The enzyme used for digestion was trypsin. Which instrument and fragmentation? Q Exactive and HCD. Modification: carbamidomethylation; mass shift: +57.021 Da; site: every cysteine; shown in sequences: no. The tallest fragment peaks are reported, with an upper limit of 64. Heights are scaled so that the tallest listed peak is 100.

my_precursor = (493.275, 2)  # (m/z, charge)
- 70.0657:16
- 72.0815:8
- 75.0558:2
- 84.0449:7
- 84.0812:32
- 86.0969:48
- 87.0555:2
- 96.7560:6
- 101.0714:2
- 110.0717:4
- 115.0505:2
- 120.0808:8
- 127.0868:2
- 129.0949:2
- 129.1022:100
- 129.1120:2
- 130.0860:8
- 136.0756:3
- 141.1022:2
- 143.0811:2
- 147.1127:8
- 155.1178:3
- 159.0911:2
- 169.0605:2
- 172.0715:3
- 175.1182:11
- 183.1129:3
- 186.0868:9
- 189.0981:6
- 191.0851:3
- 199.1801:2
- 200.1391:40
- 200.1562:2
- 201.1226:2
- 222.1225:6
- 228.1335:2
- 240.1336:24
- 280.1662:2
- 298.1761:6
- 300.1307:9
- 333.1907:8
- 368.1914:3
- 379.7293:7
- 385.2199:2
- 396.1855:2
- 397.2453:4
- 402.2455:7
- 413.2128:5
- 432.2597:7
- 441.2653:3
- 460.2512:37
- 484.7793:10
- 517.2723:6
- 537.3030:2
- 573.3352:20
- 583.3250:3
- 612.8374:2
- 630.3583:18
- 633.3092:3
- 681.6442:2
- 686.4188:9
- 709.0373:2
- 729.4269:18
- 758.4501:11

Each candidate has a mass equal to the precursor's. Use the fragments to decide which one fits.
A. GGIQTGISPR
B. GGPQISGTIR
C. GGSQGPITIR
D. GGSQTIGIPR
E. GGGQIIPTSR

Answer E: GGGQIIPTSR.

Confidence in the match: 0.99
Explained peaks: 86.0969 -> immonium L/I, 460.2512 -> y4, 573.3352 -> y5, 70.0657 -> immonium P, 175.1182 -> y1, 300.1307 -> b4, 686.4188 -> y6, 84.0449 -> immonium Q-NH3, 413.2128 -> b5, 172.0715 -> b3, 101.0714 -> immonium Q, 115.0505 -> b2, 385.2199 -> a5, 87.0555 -> a2, 129.1120 -> immonium R, 396.1855 -> b5-NH3